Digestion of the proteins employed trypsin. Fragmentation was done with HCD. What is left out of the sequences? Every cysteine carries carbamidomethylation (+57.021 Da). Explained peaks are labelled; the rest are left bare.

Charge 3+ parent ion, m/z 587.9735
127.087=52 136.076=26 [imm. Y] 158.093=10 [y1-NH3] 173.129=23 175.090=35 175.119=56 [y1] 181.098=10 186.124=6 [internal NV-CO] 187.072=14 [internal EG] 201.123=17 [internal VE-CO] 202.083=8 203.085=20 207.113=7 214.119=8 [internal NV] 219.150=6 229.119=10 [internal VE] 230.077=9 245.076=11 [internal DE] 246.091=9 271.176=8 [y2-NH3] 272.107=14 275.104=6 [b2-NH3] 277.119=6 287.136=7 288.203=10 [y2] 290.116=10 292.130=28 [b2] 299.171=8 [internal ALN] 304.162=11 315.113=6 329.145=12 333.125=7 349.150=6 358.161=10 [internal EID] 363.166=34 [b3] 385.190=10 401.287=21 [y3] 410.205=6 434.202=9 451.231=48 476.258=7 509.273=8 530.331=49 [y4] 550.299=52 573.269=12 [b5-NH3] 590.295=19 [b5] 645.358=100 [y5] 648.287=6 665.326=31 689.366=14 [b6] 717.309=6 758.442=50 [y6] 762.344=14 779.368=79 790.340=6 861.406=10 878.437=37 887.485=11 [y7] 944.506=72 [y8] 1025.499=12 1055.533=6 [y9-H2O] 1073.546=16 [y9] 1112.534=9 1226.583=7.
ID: YQALNVEGEIDELLR (confidence 0.99)
Chemical formula: C77H124N20O27; Mass error: +2.4 ppm; Matched intensity: 51%; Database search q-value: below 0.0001; Measured neutral mass: 1760.899 Da; Residues the ladder does not order: Y1-Q2, L4-N5
Likely also present: AMSIMNSFVNDVFER [z=3] - 203.085 = b2, 290.116 = b3, 304.162 = y2, 451.231 = y3, 550.299 = y4, 648.287 = b6, 665.326 = y5, 779.368 = y6, 878.437 = y7, 1112.534 = y9, 1226.583 = y10